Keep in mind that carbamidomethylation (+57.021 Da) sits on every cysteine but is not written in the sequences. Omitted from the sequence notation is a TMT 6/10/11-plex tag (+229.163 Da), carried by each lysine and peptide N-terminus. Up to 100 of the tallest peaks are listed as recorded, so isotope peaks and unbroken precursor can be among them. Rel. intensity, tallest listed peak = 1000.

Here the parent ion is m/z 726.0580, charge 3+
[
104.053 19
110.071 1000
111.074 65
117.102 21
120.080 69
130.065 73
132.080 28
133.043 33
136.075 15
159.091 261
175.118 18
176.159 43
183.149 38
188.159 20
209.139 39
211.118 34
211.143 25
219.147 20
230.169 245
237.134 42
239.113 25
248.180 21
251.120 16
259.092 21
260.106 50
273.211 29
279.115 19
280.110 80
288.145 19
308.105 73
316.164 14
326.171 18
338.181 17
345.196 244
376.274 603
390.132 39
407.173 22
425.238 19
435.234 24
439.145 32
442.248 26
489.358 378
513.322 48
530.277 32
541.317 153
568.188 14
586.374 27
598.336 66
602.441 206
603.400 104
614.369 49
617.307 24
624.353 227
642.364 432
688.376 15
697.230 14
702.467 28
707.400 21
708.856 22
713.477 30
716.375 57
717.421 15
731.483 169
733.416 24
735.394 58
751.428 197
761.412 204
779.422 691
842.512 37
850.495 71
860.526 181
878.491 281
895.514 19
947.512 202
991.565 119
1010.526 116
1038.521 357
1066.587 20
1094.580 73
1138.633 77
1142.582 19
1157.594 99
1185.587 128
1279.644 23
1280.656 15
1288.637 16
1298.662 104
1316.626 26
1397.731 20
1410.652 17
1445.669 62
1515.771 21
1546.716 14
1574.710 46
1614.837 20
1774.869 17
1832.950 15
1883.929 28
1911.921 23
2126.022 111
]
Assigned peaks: 376.274 -> y1 +K | 489.358 -> y2 +I | 602.441 -> y3 +L | 731.483 -> y4 +E | 860.526 -> y5 +E | 991.565 -> y6 +M | 1138.633 -> y7 +F | 1298.662 -> y8 +C | 1397.731 -> y9 +V | 345.196 -> b1 +D | 442.248 -> b2 +P | 541.317 -> b3 +V | 642.364 -> b4 +T | 779.422 -> b5 +H | 878.491 -> b6 +V | 1038.521 -> b7 +C | 1185.587 -> b8 +F | 1316.626 -> b9 +M | 1445.669 -> b10 +E | 1574.710 -> b11 +E | 713.477 -> y4-H2O | 842.512 -> y5-H2O | 624.353 -> b4-H2O | 761.412 -> b5-H2O | 513.322 -> a3 | 614.369 -> a4 | 751.428 -> a5 | 850.495 -> a6 | 1010.526 -> a7 | 1157.594 -> a8 | 1288.637 -> a9 | 1546.716 -> a11 | 209.139 -> int HV-CO | 211.118 -> int TH-CO | 237.134 -> int HV | 239.113 -> int TH | 251.120 -> int FM-CO | 259.092 -> int EE | 260.106 -> int VC | 279.115 -> int FM | 280.110 -> int CF-CO | 308.105 -> int CF | 338.181 -> int VTH | 390.132 -> int MEE | 407.173 -> int VCF | 435.234 -> int PVTH | 439.145 -> int CFM | 568.188 -> int CFME | 104.053 -> imm M | 110.071 -> imm H | 120.080 -> imm F | 133.043 -> imm C(cam) | 230.169 -> intact tag | 111.074 -> imm H M+1
Matches:
- DPVTHVCFMEELIK, 99%
Mods: only the fixed ones
Calculated monoisotopic mass: 2175.1474 Da
Bond coverage: 13 of 13
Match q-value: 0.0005
Source protein: Conserved oligomeric Golgi complex subunit 5 helical domain-containing protein (NEMVEDRAFT_v1g98402, A7RYX8)

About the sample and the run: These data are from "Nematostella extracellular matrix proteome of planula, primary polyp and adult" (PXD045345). Sampled organism(s): Nematostella vectensis. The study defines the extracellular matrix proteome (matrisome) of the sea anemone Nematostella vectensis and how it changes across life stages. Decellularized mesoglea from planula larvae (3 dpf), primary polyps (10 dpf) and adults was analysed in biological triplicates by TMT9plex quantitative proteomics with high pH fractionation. Recorded for this sample: material: decellularized mesoglea (extracellular matrix). The proteins underwent trypsin digestion. Instrument of acquisition: Q Exactive.